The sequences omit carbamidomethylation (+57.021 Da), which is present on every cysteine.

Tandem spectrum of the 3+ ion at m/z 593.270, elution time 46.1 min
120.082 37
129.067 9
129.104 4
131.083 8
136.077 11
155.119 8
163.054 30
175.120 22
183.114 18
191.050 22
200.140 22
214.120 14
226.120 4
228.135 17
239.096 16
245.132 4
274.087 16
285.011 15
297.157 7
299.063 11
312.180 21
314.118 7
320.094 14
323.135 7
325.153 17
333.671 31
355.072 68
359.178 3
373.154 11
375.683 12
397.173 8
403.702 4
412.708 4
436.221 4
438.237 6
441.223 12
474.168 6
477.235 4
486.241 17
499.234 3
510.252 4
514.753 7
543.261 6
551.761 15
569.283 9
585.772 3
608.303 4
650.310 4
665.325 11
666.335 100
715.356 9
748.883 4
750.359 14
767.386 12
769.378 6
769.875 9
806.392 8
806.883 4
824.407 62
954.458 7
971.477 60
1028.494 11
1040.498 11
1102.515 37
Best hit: SCTVN[Deamidated]IMFGTPQEHR 0.75; SCTVNIMFGTPQEHR isolated at M+1 0.15
The extra dalton could be deamidation or an isotope peak.
Protein: Nuclear receptor coactivator 5 (NCOA5, Q9HCD5)
Position in protein: 265-279
Taxon: Homo sapiens
Ion assignments (best match):
imm(F) 120.082
y1 175.120
internal PQ 226.120
internal IM 245.132
y2 312.180
y5^2+ 333.671
y6-NH3^2+ 375.683
y7-H2O^2+ 403.702
y7^2+ 412.708
y3 441.223
y8-H2O^2+ 477.235
y8^2+ 486.241
y9^2+ 551.761
y4 569.283
y10^2+ 608.303
y5 666.335
y12^2+ 715.356
y6-NH3 750.359
y6 767.386
y7-H2O 806.392
y7 824.407
y8-NH3 954.458
y8 971.477
y9 1102.515

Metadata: Material from Homo sapiens was analysed. Protein cleavage by trypsin. Fragmentation | HCD.